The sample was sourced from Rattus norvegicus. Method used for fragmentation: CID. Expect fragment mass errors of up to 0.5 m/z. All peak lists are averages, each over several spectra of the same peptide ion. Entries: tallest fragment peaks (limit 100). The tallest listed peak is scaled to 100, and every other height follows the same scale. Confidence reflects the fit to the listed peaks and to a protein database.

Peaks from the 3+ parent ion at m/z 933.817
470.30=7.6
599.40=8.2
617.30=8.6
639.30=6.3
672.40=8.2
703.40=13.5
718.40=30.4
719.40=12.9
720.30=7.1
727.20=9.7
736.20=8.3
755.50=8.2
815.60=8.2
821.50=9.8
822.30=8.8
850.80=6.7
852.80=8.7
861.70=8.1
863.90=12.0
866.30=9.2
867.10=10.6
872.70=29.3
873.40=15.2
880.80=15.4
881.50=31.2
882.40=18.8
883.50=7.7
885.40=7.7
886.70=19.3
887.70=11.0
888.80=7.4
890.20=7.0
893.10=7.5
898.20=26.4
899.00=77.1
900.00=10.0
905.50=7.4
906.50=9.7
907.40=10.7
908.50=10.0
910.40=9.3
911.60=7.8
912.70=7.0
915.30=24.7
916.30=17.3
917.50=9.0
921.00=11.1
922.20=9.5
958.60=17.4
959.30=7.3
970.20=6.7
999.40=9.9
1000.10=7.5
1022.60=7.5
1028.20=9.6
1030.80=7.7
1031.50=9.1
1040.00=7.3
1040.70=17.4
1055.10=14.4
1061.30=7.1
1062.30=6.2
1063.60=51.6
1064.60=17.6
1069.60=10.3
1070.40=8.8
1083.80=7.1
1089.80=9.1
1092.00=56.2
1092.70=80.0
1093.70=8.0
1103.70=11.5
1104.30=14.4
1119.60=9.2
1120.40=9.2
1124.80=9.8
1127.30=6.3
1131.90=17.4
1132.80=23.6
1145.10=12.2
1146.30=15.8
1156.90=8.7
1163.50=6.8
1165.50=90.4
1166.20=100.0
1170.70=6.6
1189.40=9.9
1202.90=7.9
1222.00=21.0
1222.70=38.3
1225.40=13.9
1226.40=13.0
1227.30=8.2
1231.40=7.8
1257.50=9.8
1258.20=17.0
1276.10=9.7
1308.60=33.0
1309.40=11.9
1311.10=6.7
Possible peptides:
  AITAIFGQLLEFVTEGSHFVEATYR - very high, 99%
Backbone bonds with an ion: 8 of 24; Taxon: Rattus norvegicus; Stretches of unproven order: A1-I2, T3-I5, Q8-L10, E11-H18, E21-R25
Peaks accounted for:
470.30 b_5
599.40 b_6-18
617.30 b_6
639.30 y_5
885.40 y_7
886.70 y_15^2+
1031.50 b_19^2+
1063.60 y_18^2+
1092.00 y_19^2+
1165.50 y_20^2+
1308.60 y_23^2+